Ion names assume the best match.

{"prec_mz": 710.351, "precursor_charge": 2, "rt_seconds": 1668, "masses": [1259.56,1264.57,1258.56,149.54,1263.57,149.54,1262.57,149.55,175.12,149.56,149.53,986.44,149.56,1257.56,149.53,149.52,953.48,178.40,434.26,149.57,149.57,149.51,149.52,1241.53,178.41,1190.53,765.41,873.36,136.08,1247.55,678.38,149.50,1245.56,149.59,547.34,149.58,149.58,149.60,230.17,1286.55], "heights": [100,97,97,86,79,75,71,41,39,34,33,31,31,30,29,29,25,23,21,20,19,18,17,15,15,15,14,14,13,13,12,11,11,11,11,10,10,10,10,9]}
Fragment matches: imm(Y) at 136.08, y_1 at 175.12, b_1 at 434.26, b_2 at 547.34, b_3 at 678.38, b_4 at 765.41, y_7 at 873.36, b_6 at 953.48, y_8 at 986.44
Best match: (+304.21)-EIMSMGYER [confident]
Matched intensity: 14%
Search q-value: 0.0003
Neutral mass: 1418.687 Da
Termini: one end was not made by the enzyme

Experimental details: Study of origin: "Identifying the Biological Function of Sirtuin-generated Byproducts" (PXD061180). Organism of origin: Homo sapiens. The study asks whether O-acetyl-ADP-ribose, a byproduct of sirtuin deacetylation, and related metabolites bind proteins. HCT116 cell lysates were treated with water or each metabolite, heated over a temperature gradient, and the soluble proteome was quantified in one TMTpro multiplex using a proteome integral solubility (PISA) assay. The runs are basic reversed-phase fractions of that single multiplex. Sample conditions: strain: HCT116; material: cell lysate; extract: soluble fraction after 48-58 °C heat gradient; multiplexed treatments: water control, O-acetyl-ADP-ribose, ADP-ribose, nicotinamide, NAD, AMP (1 mM each). Proteolytic enzyme: trypsin. Instrument: Orbitrap Fusion Lumos, HCD.